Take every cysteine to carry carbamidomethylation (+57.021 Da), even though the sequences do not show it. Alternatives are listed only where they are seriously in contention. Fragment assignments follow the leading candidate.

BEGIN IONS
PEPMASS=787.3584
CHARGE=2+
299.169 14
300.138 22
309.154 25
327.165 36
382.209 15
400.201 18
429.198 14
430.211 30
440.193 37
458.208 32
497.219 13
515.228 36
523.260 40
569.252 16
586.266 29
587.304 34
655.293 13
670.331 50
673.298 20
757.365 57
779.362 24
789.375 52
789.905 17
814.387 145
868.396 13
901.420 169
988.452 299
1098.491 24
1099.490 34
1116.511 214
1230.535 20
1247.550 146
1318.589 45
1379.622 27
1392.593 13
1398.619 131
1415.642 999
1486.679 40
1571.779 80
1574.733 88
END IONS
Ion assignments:
523.26  y4
670.33  y5
757.37  y6
814.39  y7
901.42  y8
988.45  y9
1116.51  y10
1247.55  y11
1318.59  y12
1415.64  y13
1486.68  y14
327.17  b4
458.21  b5
586.27  b6
673.30  b7
1098.49  y10-H2O
1099.49  y10-NH3
1230.54  y11-NH3
1398.62  y13-NH3
309.15  b4-H2O
440.19  b5-H2O
655.29  b7-H2O
430.21  a5
300.14  int PAM
515.23  int PAMQS
Interpretation: SAPAMQSSGSFNYAR (99%)
Calculated mass: 1572.6991 Da
Precursor error: +2.0 ppm
Bond coverage: 11 of 14
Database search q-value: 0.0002

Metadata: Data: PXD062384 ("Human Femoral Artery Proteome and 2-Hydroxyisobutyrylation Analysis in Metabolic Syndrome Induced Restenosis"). This sample is of Homo sapiens origin. The sample was digested using trypsin. Acquisition was done on timsTOF Pro. Charge deconvolution was applied to those fragments whose charge was readable.